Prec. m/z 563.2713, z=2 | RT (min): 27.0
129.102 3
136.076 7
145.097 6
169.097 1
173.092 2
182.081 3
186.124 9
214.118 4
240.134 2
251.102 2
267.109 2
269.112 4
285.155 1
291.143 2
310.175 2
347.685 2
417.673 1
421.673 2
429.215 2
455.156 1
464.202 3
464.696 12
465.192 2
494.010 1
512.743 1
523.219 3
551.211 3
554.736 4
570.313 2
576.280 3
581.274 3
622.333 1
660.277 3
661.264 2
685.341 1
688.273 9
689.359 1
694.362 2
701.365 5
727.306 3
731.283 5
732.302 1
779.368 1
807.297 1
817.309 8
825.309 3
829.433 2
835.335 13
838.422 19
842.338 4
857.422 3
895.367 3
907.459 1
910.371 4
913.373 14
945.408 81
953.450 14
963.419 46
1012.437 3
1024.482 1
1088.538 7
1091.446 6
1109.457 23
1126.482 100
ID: TADHRIYSY [very strong, 99%]
PTMs: none
Theoretical neutral mass: 1124.5251 Da
Mass error: +2.6 ppm
Explained intensity: 16%
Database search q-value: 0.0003
From protein: FAS-associated factor 2 (FAF2, Q96CS3)
Protein's organism: Homo sapiens
Order taken from the database: none
Fragment annotation:
129.102 3 ?
136.076 7 imm(Y)
145.097 6 a2
169.097 1 ?
173.092 2 b2
182.081 3 y1
186.124 9 ?
214.118 4 ?
240.134 2 ?
251.102 2 y2-H2O
267.109 2 ?
269.112 4 y2
285.155 1 ?
291.143 2 b5²⁺
310.175 2 ?
347.685 2 b6²⁺
417.673 1 ?
421.673 2 ?
429.215 2 b7²⁺
455.156 1 ?
464.202 3 ?
464.696 12 ?
465.192 2 ?
494.010 1 ?
512.743 1 y8²⁺
523.219 3 ?
551.211 3 ?
554.736 4 ?
570.313 2 ?
576.280 3 ?
581.274 3 b5
622.333 1 ?
660.277 3 ?
661.264 2 ?
685.341 1 ?
688.273 9 ?
689.359 1 ?
694.362 2 b6
701.365 5 y5
727.306 3 ?
731.283 5 ?
732.302 1 ?
779.368 1 ?
807.297 1 ?
817.309 8 ?
825.309 3 ?
829.433 2 a7
835.335 13 ?
838.422 19 y6
842.338 4 ?
857.422 3 b7
895.367 3 ?
907.459 1 ?
910.371 4 ?
913.373 14 ?
945.408 81 ?
953.450 14 y7
963.419 46 ?
1012.437 3 ?
1024.482 1 y8
1088.538 7 ?
1091.446 6 ?
1109.457 23 ?
1126.482 100 ?

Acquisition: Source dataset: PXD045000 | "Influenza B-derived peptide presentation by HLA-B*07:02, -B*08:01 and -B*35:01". The specimen is from Homo sapiens. Recorded for this sample: strain: C1R.B*35:01; material: B-lymphoblastoid cells; genotype: transfected with HLA-B*35:01; treatment: uninfected; extract: HLA class I peptides immunopurified with W6/32 antibody; fraction: pool 1. The experiment did not involve protease digestion of the sample. The data come from Q Exactive.